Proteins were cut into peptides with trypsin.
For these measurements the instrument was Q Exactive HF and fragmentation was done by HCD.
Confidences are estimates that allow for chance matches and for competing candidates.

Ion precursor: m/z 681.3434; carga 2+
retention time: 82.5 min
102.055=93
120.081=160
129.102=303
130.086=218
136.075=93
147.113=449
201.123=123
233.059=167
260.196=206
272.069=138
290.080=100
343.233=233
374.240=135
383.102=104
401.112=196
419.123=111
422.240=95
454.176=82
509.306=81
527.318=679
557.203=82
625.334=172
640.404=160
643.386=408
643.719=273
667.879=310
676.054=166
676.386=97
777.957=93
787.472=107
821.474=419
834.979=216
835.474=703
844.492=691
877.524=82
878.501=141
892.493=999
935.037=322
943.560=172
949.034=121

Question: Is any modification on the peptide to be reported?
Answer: Negative.

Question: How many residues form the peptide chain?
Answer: A total of 13 residues.

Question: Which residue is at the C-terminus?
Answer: K, that is, lysine.

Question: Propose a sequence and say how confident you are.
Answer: {"EGCEVGFIPSPVK": 0.99}

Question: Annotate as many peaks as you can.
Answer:
102.055,a1
120.081,imm F
129.102,y1-H2O
130.086,y1-NH3
147.113,y1
272.069,b3-H2O
290.080,b3
343.233,y3
401.112,b4-H2O
419.123,b4
509.306,y5-H2O
527.318,y5
557.203,b6-H2O
640.404,y6
787.472,y7
844.492,y8
943.560,y9

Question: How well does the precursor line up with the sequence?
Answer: The theoretical m/z is 681.3421, which gives an error of +1.9 ppm.

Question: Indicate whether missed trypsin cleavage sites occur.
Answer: No missed sites.